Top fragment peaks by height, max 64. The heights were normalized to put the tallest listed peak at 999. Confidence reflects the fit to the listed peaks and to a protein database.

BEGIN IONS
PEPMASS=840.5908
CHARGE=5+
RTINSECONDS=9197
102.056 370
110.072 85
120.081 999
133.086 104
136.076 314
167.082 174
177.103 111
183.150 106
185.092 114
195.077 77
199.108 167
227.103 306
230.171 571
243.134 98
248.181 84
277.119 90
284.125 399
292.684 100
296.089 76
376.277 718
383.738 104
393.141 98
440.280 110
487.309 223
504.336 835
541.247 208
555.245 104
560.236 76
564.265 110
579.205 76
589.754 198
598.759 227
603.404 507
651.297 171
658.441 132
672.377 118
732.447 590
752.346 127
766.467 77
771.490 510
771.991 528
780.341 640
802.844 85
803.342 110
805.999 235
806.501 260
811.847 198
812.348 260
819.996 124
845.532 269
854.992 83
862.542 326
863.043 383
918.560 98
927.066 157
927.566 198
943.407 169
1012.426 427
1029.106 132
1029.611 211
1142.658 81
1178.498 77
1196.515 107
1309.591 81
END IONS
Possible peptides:
1. (tmt)-SSC(cam)SEYS(ph)PSIES(ph)DPEGFEIS(ph)PEK(tmt)IIEVQK(tmt), probability 95%
Chemical formula: C165[13C]12H282N36[15N]3O69P3S | Explained intensity: 79% | Bond coverage: 12 of 28 | Organism: Mus musculus | Neutral mass: 4197.918 Da
Ion assignments:
immonium E 102.056
immonium F 120.081
immonium Y 136.076
int PS-H2O 167.082
int PS 185.092
int PE-CO 199.108
int PE 227.103
intact tag 230.171
int IE 243.134
int FE 277.119
int PEG 284.125
y1 376.277
y2-NH3 487.309
y2 504.336
int PEGFE 560.236
b3 564.265
y3 603.404
b4 651.297
y7(2+) 658.441
y4 732.447
a5 752.346
y9(2+) 771.490
y9(2+) iso1 771.991
b5 780.341
y10-H3PO4(2+) 805.999
y10-H3PO4(2+) iso1 806.501
y5 845.532
y10(2+) 854.992
y11-H3PO4(2+) 862.542
y11-H3PO4(2+) iso1 863.043
y12-H3PO4(2+) 927.066
y12-H3PO4(2+) iso1 927.566
b6 943.407
b7-H3PO4 1012.426
y14-H3PO4(2+) 1029.106
y14-H3PO4(2+) iso1 1029.611
b9-H3PO4 1196.515
b10-H3PO4 1309.591

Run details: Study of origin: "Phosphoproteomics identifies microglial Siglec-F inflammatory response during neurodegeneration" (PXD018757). The sample originates from Mus musculus. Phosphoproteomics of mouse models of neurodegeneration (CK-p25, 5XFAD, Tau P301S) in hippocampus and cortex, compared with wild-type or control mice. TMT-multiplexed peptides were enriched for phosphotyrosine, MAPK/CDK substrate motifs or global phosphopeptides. enzyme=trypsin. The data were collected using HCD fragmentation.